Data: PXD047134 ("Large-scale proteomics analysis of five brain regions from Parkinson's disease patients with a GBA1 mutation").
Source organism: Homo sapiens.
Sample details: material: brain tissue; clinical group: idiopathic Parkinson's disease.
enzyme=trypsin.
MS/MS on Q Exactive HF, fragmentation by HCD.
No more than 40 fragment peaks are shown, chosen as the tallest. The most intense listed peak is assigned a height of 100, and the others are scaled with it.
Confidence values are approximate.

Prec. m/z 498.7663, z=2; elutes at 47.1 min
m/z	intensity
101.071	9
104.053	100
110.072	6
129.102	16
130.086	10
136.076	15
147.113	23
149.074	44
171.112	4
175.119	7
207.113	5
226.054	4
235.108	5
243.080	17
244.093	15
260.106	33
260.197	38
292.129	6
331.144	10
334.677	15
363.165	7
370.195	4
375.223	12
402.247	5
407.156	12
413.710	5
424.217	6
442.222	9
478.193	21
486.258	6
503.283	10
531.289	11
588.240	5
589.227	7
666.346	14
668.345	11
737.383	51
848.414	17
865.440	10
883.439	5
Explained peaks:
- 175.119: y1 +R
- 402.247: y3 +VQ
- 531.289: y4 +E
- 668.345: y5 +H
- 334.677: y5^2
- 370.195: y6^2 +A
- 413.710: y7^2 +S
- 883.439: y8 +G
- 442.222: y8^2
- 171.112: b2 +LG
- 101.071: Imm-Q
- 110.072: Imm-H
Best candidate: LGSAHEVQR
Match confidence: probable, 90%
Elemental formula: C41H69N15O14 | Cleavages seen: 7 of 8 | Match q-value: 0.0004 | Organism: Homo sapiens | Precursor neutral mass: 995.518 Da | Cleavage: one end was not made by the enzyme | Stretches of unproven order: V7-Q8